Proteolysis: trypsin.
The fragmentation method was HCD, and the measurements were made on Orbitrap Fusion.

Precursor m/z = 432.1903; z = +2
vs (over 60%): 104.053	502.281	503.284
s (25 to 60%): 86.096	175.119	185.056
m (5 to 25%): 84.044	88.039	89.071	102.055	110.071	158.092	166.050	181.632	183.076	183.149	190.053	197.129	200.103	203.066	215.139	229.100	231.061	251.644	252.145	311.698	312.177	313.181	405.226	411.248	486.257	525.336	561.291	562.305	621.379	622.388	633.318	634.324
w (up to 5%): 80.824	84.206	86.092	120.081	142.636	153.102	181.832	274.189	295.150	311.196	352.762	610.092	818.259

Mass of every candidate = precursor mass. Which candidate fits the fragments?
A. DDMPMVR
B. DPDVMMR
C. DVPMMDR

DDMPMVR (A).

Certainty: 98%
Identified fragments: 88.039: a1 | 104.053: M immonium | 158.092: y1-NH3 | 175.119: y1 | 203.066: a2 | 231.061: b2 | 251.644: y4++ | 274.189: y2 | 405.226: y3 | 502.281: y4 | 633.318: y5